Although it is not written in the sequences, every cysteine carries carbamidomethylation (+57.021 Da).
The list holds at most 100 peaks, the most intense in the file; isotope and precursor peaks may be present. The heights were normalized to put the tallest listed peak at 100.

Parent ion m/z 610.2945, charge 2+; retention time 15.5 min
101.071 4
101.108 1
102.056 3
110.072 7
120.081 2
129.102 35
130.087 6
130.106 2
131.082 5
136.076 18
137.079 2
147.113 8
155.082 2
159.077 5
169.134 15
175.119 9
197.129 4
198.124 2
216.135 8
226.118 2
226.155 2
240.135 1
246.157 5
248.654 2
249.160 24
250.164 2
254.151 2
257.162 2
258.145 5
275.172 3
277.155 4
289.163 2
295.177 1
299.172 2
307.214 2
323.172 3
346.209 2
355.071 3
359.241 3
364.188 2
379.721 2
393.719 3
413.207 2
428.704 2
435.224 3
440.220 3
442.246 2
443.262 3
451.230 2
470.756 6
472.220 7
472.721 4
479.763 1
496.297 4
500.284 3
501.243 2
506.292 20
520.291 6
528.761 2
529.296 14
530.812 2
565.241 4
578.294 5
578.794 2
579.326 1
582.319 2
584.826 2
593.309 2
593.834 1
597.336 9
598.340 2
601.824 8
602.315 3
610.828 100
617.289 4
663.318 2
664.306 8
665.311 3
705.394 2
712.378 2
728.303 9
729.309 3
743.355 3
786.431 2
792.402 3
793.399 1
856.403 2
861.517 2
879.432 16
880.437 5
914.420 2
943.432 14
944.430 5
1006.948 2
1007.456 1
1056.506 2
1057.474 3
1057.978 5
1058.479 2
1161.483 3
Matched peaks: 101.108 [imm. K] | 102.056 [imm. E] | 136.076 [imm. Y] | 137.079 [imm. Y isotope] | 175.119 [y1+] | 249.160 [a2+] | 250.164 [a2+ isotope] | 277.155 [b2+] | 289.163 [y2+] | 364.188 [b3+] | 428.704 [y6++] | 440.220 [y7-CH4SO++] | 472.220 [y7++] | 472.721 [y7++ isotope] | 501.243 [y4-CH4SO+] | 528.761 [y8++] | 565.241 [y4+] | 578.294 [precursor-CH4SO++] | 578.794 [precursor-CH4SO++ isotope] | 664.306 [y5-CH4SO+] | 665.311 [y5-CH4SO+ isotope] | 728.303 [y5+] | 729.309 [y5+ isotope] | 792.402 [y6-CH4SO+] | 793.399 [y6-CH4SO+ isotope] | 856.403 [y6+] | 879.432 [y7-CH4SO+] | 880.437 [y7-CH4SO+ isotope] | 943.432 [y7+] | 944.430 [y7+ isotope] | 1056.506 [y8+]
Peptide call: YISKYEM[Oxidation]NR
Estimated confidence: confident
Modifications: oxidation on M7 | Molecular formula: C53H82N14O17S | Precursor error: +3.4 ppm | Share of listed intensity explained: 30% | Bonds covered: 7 of 8 | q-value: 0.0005 | From protein: Complement C3 (C3, Q2UVX4) | Taxon: Bos taurus

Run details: Species listed for the study: Homo sapiens and Mycobacterium tuberculosis H37Rv. Proof-of-concept study testing whether pulmonary tuberculosis can be diagnosed from exhaled breath condensate (EBC) by detecting Mycobacterium tuberculosis lipids, lipoarabinomannan and proteins. Label-free proteomics compared individual EBCs from smear-positive adult TB patients and culture- or smear-positive children with healthy adults, healthy children and adults with bacterial pneumonia, and followed some children during anti-TB treatment. Recorded for this sample: material: exhaled breath condensate; extract: total protein, trypsin digest. The proteins were cleaved with trypsin. Spectrometer: Q Exactive HF-X.